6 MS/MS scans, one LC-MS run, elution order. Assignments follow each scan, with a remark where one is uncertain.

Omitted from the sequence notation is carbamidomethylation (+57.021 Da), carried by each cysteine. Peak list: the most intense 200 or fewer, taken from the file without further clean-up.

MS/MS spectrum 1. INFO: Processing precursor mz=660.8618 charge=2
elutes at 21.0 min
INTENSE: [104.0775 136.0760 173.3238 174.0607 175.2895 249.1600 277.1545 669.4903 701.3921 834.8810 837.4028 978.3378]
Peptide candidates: {"IYTEIGLANQAK": 0.60}
Peak labels: 249.16 is a2, 136.08 is imm(Y), 701.39 is y7, 277.15 is b2

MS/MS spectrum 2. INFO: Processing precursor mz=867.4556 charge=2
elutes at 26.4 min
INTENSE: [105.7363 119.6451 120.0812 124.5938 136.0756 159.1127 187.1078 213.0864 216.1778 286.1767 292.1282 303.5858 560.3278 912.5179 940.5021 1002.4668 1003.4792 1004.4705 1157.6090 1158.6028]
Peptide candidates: {"SVVYQASSPDEVAIIR": 0.90}
Peak labels: 136.08 is imm(Y), 1157.61 is y11, 912.52 is y8, 187.11 is b2, 286.18 is b3, 1158.60 is y11 M+1, 159.11 is a2

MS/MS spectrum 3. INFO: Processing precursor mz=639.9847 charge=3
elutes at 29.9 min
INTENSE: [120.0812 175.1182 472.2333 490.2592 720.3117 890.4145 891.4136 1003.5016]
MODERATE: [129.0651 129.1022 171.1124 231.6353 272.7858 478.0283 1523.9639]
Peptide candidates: {"DKDISVEQLGIDDSIDR": 0.90}
Peak labels: 890.41 is y8, 720.31 is y6, 490.26 is y4, 175.12 is y1, 891.41 is y8 M+1, 1003.50 is y9, 472.23 is b4, 171.11 is int(LG)

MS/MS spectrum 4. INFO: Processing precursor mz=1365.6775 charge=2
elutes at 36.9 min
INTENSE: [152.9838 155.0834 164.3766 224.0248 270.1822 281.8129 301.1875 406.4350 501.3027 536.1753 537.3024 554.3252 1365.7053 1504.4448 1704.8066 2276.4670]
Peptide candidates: {"GVIVNAITGSSDSFSSSDGTYAISIGPK": 0.60}
Peak labels: 501.30 is y5, 270.18 is b3, 301.19 is y3, 554.33 is b6, 537.30 is b6-NH3, 155.08 is int(GP)

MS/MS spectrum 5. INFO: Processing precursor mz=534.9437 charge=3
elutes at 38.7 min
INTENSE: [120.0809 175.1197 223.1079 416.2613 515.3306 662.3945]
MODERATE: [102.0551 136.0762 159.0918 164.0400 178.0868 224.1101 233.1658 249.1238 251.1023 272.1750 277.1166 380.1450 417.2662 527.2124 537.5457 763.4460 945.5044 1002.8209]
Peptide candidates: {"SYEFIEATFVQLR": 0.99}
Peak labels: 223.11 is a2, 120.08 is imm(F), 515.33 is y4, 175.12 is y1, 416.26 is y3, 662.39 is y5, 251.10 is b2, 380.15 is b3, 249.12 is int(TF), 102.06 is imm(E), 277.12 is int(EF), 763.45 is y6, 136.08 is imm(Y), 527.21 is b4, 224.11 is a2 M+1, 417.27 is y3 M+1

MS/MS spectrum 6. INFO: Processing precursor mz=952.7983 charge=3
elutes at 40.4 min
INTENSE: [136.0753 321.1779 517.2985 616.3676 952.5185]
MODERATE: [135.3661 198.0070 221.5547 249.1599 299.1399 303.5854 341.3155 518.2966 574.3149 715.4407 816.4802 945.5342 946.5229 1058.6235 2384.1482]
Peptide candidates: {"YYDSDAYLTQSSQLYLETVVPVSSK": 0.90}
Peak labels: 517.30 is y5, 136.08 is imm(Y), 616.37 is y6, 321.18 is y3, 299.14 is a2, 816.48 is y8, 518.30 is int(QLYL), 715.44 is y7, 1058.62 is y10, 945.53 is y9

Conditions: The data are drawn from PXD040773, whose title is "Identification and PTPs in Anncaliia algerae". Material from Anncaliia algerae was analysed. The study sought new polar tube proteins of the microsporidian Anncaliia algerae. Polar tubes were purified from germinated spores, and their proteins were extracted in three ways (total extract, SDS extract, and sequential SDS then DTT extract) and identified by LC-MS/MS. Experimental condition: material: purified polar tubes from germinated spores; extract: sequential extract: 2.5% SDS, then 2.5% SDS with 100 mM DTT. Peptides were generated by digestion with trypsin. Instrument used: Q Exactive HF. Fragmentation used: HCD.